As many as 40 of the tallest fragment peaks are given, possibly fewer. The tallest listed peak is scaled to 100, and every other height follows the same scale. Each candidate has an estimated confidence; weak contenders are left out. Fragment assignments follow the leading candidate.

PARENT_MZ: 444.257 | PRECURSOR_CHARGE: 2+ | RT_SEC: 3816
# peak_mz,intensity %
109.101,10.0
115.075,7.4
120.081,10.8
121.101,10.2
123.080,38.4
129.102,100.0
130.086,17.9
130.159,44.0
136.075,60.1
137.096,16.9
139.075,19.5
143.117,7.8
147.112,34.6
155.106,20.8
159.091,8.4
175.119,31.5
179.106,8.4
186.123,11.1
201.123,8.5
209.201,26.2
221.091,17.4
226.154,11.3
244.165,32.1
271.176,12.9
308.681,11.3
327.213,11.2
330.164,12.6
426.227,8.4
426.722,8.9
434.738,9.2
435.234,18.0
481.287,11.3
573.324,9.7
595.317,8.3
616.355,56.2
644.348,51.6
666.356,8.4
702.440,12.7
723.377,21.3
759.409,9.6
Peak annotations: 147.112 -> y(1) +K, 244.165 -> y(2) +P, 327.213 -> b(3) +AVR, 481.287 -> b(5) +PG, 644.348 -> b(6) +Y, 129.102 -> y(1)-H2O, 130.086 -> y(1)-NH3, 226.154 -> y(2)-H2O, 143.117 -> a(2), 616.355 -> a(6), 136.075 -> imm Y
Peptide call: AVRPGYPK, probability 99%
Mods: none
Matched intensity: 47%
Backbone bonds with an ion: 4 of 7
Protein match: Vitronectin (VTN, P04004)
Protein positions: 187-194
Species: Homo sapiens
Neutral mass: 886.499 Da
Order not fixed by the main ion series: A1-R3, P4-G5

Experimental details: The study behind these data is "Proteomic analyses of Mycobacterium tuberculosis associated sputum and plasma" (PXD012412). Species listed for the study: Mycobacterium tuberculosis and Homo sapiens. Sample details: material: blood plasma; extract: FASP tryptic digest. The protease here was trypsin. The mass spectrometer used was Q Exactive, with HCD as the fragmentation method.